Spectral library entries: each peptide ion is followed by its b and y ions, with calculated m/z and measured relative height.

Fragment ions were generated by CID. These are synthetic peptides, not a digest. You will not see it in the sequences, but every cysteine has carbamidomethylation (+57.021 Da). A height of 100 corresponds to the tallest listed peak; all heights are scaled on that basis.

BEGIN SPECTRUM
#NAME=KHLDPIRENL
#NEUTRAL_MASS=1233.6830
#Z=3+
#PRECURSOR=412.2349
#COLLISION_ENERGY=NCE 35
|| Peak m/z || Rel. Int. || annotation ||
|| 132.102 || 4 || y1 ||
|| 247.640 || 83 || b4²⁺ ||
|| 266.161 || 2 || b2 ||
|| 296.166 || 3 || b5²⁺ ||
|| 352.708 || 16 || b6²⁺ ||
|| 371.216 || 100 || y6²⁺ ||
|| 375.187 || 2 || y3 ||
|| 379.245 || 3 || b3 ||
|| 428.730 || 3 || y7²⁺ ||
|| 430.759 || 3 || b7²⁺ ||
|| 485.272 || 2 || y8²⁺ ||
|| 494.272 || 35 || b4 ||
|| 495.280 || 12 || b8²⁺ ||
|| 531.289 || 19 || y4 ||
|| 552.301 || 77 || b9²⁺ ||
|| 644.373 || 2 || y5 ||
|| 741.425 || 32 || y6 ||
END SPECTRUM

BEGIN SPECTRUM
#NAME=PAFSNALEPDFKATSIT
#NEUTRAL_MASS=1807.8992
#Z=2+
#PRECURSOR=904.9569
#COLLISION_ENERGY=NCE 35
|| Peak m/z || Rel. Int. || annotation ||
|| 316.166 || 3 || b3 ||
|| 403.198 || 4 || b4 ||
|| 421.229 || 2 || y4 ||
|| 492.266 || 1 || y5 ||
|| 517.241 || 4 || b5 ||
|| 588.278 || 12 || b6 ||
|| 611.322 || 1 || y11²⁺ ||
|| 620.361 || 5 || y6 ||
|| 659.327 || 1 || b12²⁺ ||
|| 694.846 || 3 || b13²⁺ ||
|| 701.362 || 22 || b7 ||
|| 703.862 || 1 || y13²⁺ ||
|| 745.370 || 7 || b14²⁺ ||
|| 747.378 || 11 || y14²⁺ ||
|| 767.430 || 22 || y7 ||
|| 788.886 || 16 || b15²⁺ ||
|| 820.912 || 4 || y15²⁺ ||
|| 830.404 || 100 || b8 ||
|| 845.428 || 22 || b16²⁺ ||
|| 856.430 || 4 || y16²⁺ ||
|| 882.457 || 4 || y8 ||
|| 927.457 || 2 || b9 ||
|| 979.509 || 92 || y9 ||
|| 1042.484 || 14 || b10 ||
|| 1108.552 || 27 || y10 ||
|| 1189.552 || 9 || b11 ||
|| 1221.636 || 18 || y11 ||
|| 1292.673 || 6 || y12 ||
|| 1317.647 || 6 || b12 ||
|| 1388.684 || 5 || b13 ||
|| 1406.716 || 4 || y13 ||
|| 1489.732 || 4 || b14 ||
|| 1493.748 || 4 || y14 ||
|| 1576.764 || 2 || b15 ||
|| 1640.817 || 1 || y15 ||
END SPECTRUM

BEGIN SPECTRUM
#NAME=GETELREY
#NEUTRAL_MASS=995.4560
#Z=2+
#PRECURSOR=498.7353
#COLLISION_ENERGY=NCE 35
|| Peak m/z || Rel. Int. || annotation ||
|| 182.081 || 22 || y1 ||
|| 187.071 || 37 || b2 ||
|| 288.119 || 22 || b3 ||
|| 290.658 || 2 || y4²⁺ ||
|| 311.124 || 29 || y2 ||
|| 343.677 || 7 || b6²⁺ ||
|| 355.179 || 2 || y5²⁺ ||
|| 405.703 || 100 || y6²⁺ ||
|| 408.198 || 18 || b7²⁺ ||
|| 417.162 || 34 || b4 ||
|| 467.225 || 91 || y3 ||
|| 470.225 || 16 || y7²⁺ ||
|| 530.246 || 27 || b5 ||
|| 580.309 || 61 || y4 ||
|| 686.347 || 79 || b6 ||
|| 709.352 || 35 || y5 ||
|| 810.399 || 89 || y6 ||
|| 815.389 || 78 || b7 ||
END SPECTRUM

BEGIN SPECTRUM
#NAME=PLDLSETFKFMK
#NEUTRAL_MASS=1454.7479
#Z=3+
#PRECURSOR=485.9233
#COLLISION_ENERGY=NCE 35
|| Peak m/z || Rel. Int. || annotation ||
|| 147.113 || 2 || y1 ||
|| 211.144 || 6 || b2 ||
|| 278.153 || 1 || y2 ||
|| 326.171 || 6 || b3 ||
|| 350.696 || 1 || y5²⁺ ||
|| 401.220 || 12 || y6²⁺ ||
|| 425.222 || 4 || y3 ||
|| 439.255 || 3 || b4 ||
|| 465.741 || 2 || y7²⁺ ||
|| 509.257 || 9 || y8²⁺ ||
|| 526.287 || 2 || b5 ||
|| 553.317 || 4 || y4 ||
|| 565.799 || 9 || y9²⁺ ||
|| 589.808 || 4 || b10²⁺ ||
|| 623.313 || 100 || y10²⁺ ||
|| 655.330 || 6 || b6 ||
|| 679.855 || 43 || y11²⁺ ||
|| 700.385 || 5 || y5 ||
|| 801.433 || 4 || y6 ||
|| 930.475 || 1 || y7 ||
|| 1017.507 || 3 || y8 ||
END SPECTRUM

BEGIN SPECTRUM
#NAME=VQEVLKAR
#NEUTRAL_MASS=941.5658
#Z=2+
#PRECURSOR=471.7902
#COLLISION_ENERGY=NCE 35
|| Peak m/z || Rel. Int. || annotation ||
|| 175.119 || 5 || y1 ||
|| 228.134 || 25 || b2 ||
|| 246.156 || 7 || y2 ||
|| 349.216 || 8 || b6²⁺ ||
|| 357.177 || 18 || b3 ||
|| 358.227 || 15 || y6²⁺ ||
|| 374.251 || 16 || y3 ||
|| 422.256 || 27 || y7²⁺ ||
|| 456.245 || 7 || b4 ||
|| 487.335 || 29 || y4 ||
|| 569.329 || 4 || b5 ||
|| 586.404 || 32 || y5 ||
|| 697.424 || 3 || b6 ||
|| 715.446 || 100 || y6 ||
|| 768.461 || 3 || b7 ||
|| 843.505 || 3 || y7 ||
END SPECTRUM

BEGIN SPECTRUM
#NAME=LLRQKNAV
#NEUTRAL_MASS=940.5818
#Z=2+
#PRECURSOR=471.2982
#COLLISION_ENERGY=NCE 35
|| Peak m/z || Rel. Int. || annotation ||
|| 189.123 || 6 || y2 ||
|| 227.175 || 4 || b2 ||
|| 303.166 || 5 || y3 ||
|| 320.219 || 8 || b5²⁺ ||
|| 358.214 || 7 || y6²⁺ ||
|| 377.240 || 44 || b6²⁺ ||
|| 383.277 || 12 || b3 ||
|| 412.759 || 100 || b7²⁺ ||
|| 414.756 || 12 || y7²⁺ ||
|| 431.261 || 5 || y4 ||
|| 511.335 || 7 || b4 ||
|| 559.320 || 3 || y5 ||
|| 639.430 || 40 || b5 ||
|| 715.421 || 11 || y6 ||
|| 753.473 || 8 || b6 ||
|| 828.505 || 2 || y7 ||
END SPECTRUM

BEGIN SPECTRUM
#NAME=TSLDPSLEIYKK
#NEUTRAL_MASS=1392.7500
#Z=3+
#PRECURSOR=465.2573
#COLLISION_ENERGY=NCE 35
|| Peak m/z || Rel. Int. || annotation ||
|| 189.087 || 7 || b2 ||
|| 417.198 || 3 || b4 ||
|| 489.287 || 31 || y8²⁺ ||
|| 546.800 || 9 || y9²⁺ ||
|| 551.355 || 1 || y4 ||
|| 603.342 || 100 || y10²⁺ ||
|| 646.858 || 20 || y11²⁺ ||
|| 680.398 || 1 || y5 ||
END SPECTRUM